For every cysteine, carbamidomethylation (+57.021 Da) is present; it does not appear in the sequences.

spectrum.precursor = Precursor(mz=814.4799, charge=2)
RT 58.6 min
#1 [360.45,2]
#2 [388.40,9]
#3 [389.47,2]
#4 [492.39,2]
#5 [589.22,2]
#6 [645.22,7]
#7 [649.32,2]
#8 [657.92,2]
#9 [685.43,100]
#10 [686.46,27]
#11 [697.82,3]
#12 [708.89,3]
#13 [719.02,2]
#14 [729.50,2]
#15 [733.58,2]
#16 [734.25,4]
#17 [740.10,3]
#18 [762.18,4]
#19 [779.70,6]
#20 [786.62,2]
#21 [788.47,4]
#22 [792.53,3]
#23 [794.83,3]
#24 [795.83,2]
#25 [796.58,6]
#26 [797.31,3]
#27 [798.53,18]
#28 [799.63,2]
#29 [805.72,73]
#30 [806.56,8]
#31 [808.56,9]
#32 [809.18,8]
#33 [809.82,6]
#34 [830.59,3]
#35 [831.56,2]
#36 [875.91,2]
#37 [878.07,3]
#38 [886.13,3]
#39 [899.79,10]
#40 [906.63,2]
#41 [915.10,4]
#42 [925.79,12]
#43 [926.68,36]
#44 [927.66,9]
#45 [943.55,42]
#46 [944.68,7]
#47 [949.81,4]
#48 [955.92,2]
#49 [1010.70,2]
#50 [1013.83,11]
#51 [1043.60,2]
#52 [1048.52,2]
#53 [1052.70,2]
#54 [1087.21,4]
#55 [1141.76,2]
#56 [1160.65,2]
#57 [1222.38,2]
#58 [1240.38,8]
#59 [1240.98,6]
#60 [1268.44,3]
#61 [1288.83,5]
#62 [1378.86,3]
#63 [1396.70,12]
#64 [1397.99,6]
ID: LLIFQNTLPSLGVGR
Estimated confidence: 99%
Modified residues: none
Molecular formula: C75H126N20O20
Monoisotopic mass: 1626.9457 Da
Precursor error: -0.3 ppm
Share of listed intensity explained: 72%
Backbone bonds with an ion: 8 of 14
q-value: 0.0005
Measured neutral mass: 1626.945 Da
Fragment ions: [(388.40, "y4"), (389.47, "y4 iso1"), (685.43, "y7"), (686.46, "y7 iso1"), (729.50, "b6"), (798.53, "y8"), (799.63, "y8 iso1"), (805.72, "parent-H2O++"), (830.59, "b7"), (899.79, "y9"), (925.79, "b8-H2O"), (926.68, "b8-NH3"), (927.66, "b8-NH3 iso1"), (943.55, "b8"), (944.68, "b8 iso1"), (1013.83, "y10"), (1141.76, "y11"), (1240.98, "b11"), (1288.83, "y12"), (1378.86, "b13-H2O"), (1396.70, "b13")]

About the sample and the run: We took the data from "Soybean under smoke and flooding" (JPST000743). Recorded for this sample: organism: Glycine max. Proteolytic enzyme: trypsin. The instrument in this experiment was LTQ Orbitrap. Fragments were measured at unit resolution, so match them within 0.5 m/z.